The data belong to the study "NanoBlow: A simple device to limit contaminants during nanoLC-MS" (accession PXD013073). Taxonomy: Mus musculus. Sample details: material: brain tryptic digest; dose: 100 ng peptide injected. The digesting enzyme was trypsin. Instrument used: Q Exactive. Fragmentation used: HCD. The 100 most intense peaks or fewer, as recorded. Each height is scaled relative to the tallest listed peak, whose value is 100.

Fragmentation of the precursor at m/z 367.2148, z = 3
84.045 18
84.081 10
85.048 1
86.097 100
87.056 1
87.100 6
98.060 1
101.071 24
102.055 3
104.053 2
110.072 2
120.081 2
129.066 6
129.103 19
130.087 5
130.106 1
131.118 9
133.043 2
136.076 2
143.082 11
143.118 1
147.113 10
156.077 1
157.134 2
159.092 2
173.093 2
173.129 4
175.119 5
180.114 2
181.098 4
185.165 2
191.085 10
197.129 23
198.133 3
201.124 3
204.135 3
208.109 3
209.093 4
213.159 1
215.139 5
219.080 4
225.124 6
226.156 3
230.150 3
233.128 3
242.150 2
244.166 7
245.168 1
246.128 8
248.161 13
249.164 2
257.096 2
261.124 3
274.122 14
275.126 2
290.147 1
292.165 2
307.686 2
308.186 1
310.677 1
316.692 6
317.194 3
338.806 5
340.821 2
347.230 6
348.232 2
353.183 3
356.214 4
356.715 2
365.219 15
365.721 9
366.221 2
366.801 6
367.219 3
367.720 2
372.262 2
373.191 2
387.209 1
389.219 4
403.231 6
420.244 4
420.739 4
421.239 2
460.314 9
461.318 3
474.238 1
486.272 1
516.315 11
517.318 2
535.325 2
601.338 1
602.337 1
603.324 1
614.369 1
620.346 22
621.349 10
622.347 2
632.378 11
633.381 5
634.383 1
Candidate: EIQPPYKPK, 0.90
Modified residues: none
Mass error: +13.8 ppm
Matched intensity: 51%
Cleavages seen: 6 of 8
Stretches of unproven order: E1-Q3
Ion assignments: {"147.113": "y1", "244.166": "y2", "372.262": "y3", "535.325": "y4", "632.378": "y5", "316.692": "y5++", "365.219": "y6++", "129.103": "y1-H2O", "130.087": "y1-NH3", "226.156": "y2-H2O", "517.318": "y4-H2O", "420.739": "y7-NH3++", "225.124": "b2-H2O", "353.183": "b3-H2O", "102.055": "a1", "215.139": "a2", "389.219": "int. PYK", "486.272": "int. PPYK", "84.045": "immonium E-H2O", "84.081": "immonium K-NH3", "86.097": "immonium L/I", "101.071": "immonium Q", "136.076": "immonium Y", "85.048": "immonium E-H2O 13C", "87.100": "immonium L/I 13C", "130.106": "y1-H2O 13C", "245.168": "y2 13C", "317.194": "y5++ 13C", "365.721": "y6++ 13C", "366.221": "y6++ 13C2", "421.239": "y7-NH3++ 13C", "633.381": "y5 13C", "634.383": "y5 13C2"}